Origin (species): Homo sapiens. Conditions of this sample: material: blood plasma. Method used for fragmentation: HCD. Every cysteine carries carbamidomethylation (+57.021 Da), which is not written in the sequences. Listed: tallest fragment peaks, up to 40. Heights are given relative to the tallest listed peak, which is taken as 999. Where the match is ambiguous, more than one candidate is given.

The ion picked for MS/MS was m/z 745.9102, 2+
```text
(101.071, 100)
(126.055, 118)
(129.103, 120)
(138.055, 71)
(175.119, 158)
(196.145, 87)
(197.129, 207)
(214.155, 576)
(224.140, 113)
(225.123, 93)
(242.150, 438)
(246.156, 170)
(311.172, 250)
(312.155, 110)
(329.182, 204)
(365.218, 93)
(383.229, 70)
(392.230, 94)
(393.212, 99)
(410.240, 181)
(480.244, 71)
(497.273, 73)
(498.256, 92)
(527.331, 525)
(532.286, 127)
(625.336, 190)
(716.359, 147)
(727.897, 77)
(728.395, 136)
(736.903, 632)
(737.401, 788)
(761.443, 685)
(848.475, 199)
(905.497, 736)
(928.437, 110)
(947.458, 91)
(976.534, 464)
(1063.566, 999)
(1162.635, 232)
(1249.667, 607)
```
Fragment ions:
y1 175.119
y2 246.156
y5 527.331
y7 761.443
y8 848.475
y9 905.497
y10 976.534
y11 1063.566
y11^2 532.286
y12 1162.635
y13 1249.667
y13^2 625.336
b2 242.150
b3 329.182
b2-18 224.140
b2-17 225.123
b3-18 311.172
b3-17 312.155
b4-18 410.240
b5-18 497.273
b5-17 498.256
b10-17 947.458
a1 101.071
a2 214.155
prec-18^2 736.903
prec-17^2 737.401
Rank 1: QLSVSAGSPHPAIAR
Posterior probability: 99%
Chemical formula: C64H107N21O20
Bonds covered: 10 of 14
Observed mass: 1489.806 Da
Order not shown by the fragments: Q1-L2, P9-H10, P11-I13